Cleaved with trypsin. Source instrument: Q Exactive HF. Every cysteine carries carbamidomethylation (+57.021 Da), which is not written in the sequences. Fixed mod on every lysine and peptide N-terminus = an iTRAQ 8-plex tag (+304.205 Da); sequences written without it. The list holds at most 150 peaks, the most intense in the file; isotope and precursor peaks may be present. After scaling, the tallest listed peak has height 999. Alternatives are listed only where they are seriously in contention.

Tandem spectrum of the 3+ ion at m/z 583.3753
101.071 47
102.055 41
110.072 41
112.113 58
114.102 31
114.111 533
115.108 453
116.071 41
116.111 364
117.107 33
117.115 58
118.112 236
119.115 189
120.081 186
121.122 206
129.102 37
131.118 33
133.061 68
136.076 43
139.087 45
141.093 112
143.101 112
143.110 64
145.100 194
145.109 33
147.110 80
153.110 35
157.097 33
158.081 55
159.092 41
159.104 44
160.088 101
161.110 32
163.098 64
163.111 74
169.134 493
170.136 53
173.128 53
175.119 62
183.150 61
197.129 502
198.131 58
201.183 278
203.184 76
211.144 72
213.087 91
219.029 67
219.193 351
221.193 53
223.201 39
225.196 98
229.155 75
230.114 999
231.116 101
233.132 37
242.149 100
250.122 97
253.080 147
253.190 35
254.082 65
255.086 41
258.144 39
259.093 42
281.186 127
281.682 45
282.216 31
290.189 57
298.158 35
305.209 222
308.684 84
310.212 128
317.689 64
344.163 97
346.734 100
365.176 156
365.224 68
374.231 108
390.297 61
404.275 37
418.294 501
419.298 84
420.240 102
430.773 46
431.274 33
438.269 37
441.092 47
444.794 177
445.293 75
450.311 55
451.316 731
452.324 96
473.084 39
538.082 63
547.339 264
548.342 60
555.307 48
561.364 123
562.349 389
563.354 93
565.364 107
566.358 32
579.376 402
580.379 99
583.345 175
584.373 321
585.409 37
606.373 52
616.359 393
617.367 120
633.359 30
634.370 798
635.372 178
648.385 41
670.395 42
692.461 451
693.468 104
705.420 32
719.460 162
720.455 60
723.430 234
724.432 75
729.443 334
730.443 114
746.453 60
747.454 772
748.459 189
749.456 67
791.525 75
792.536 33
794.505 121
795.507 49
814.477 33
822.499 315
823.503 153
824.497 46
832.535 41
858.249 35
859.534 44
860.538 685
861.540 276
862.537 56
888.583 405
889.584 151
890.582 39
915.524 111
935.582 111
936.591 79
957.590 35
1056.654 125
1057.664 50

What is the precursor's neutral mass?
From (m/z − 1.00728) × 3 we get 1747.104 Da.

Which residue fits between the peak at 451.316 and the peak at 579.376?
A residue mass of 128.059, that of glutamine (Q), matches the observed gap of 128.060.

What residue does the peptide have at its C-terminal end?
K (lysine).

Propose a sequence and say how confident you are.
LESILPVIQK
Match confidence: high, 99%

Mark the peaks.
ion	m/z
b3	634.370
b4	747.454
y1	451.316
b5	860.538
reporter ion	114.111
int PV	197.129
b1	418.294
int PV-CO	169.134
reporter ion	115.108
y3	692.461
y5	888.583
y2	579.376
b3-H2O	616.359
y2-NH3	562.349
reporter ion	116.111
b4-H2O	729.443
b5 isotope	861.540
b2	547.339
reporter ion	118.112
reporter ion	121.122
reporter ion	119.115
b4 isotope	748.459
b3 isotope	635.372
y5++	444.794
a4	719.460
y5 isotope	889.584
int LPV	310.212
b7	1056.654
y2-H2O	561.364
b3-H2O isotope	617.367
b4-H2O isotope	730.443
y3 isotope	693.468
int IQ	242.149
y3++	346.734
y2 isotope	580.379
y2-NH3 isotope	563.354
b1 isotope	419.298
y4	791.525
y5++ isotope	445.293
int LP	211.144
a1	390.297
int LP-CO	183.150
b2 isotope	548.342
reporter ion	117.115
int PV isotope	198.131
y2++	290.189
b5 2nd isotope	862.537
int PV-CO isotope	170.136
a3	606.373
b7 isotope	1057.664
immonium Q	101.071
y2-NH3++	281.682
immonium E	102.055
y5 2nd isotope	890.582
int PVIQ	438.269
b6	957.590
reporter ion	117.107
y4 isotope	792.536
reporter ion	114.102

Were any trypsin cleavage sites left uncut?
No missed sites.